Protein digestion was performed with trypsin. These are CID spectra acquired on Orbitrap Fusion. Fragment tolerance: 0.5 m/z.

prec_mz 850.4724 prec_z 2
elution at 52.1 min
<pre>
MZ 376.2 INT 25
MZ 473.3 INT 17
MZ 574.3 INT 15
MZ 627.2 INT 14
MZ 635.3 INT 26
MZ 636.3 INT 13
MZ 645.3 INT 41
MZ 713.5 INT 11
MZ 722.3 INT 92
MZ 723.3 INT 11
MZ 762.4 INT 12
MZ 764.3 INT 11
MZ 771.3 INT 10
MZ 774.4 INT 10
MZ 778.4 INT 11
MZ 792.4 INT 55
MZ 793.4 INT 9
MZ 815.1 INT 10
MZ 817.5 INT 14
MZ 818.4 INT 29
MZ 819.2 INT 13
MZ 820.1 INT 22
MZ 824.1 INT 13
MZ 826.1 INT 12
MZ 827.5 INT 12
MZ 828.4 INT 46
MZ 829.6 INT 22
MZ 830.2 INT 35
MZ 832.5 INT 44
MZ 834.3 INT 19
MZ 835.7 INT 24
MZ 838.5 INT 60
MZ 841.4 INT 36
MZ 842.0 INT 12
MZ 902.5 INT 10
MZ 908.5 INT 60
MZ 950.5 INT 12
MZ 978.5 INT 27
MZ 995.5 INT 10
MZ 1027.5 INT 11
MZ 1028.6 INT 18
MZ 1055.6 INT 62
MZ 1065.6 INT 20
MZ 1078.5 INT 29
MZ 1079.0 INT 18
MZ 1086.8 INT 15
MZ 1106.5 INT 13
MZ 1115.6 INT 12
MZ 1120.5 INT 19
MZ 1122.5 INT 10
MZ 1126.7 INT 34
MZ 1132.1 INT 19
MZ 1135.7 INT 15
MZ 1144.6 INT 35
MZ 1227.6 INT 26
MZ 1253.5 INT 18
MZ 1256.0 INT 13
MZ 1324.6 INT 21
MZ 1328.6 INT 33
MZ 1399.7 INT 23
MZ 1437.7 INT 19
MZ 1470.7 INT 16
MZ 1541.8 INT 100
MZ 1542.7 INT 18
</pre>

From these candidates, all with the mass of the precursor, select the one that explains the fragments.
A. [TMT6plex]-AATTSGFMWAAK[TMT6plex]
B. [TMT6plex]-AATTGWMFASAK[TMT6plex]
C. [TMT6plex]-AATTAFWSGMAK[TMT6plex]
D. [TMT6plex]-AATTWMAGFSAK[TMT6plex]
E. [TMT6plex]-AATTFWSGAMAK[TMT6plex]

C

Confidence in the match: 0.99
Fragment ions:
y5: 722.3
y7: 1055.6
y6: 908.5
b6: 792.4
b5: 645.3
precursor-H2O²⁺: 841.4
y8: 1126.7
y10: 1328.6
b7: 978.5
y4: 635.3
y9: 1227.6
y1: 376.2
y11: 1399.7
b11: 1324.6
b8: 1065.6
b10: 1253.5
b3: 473.3
b4: 574.3
b5-H2O: 627.2
y4 iso1: 636.3
a7: 950.5
y5 iso1: 723.3
b9: 1122.5
b6-H2O: 774.4
b6 iso1: 793.4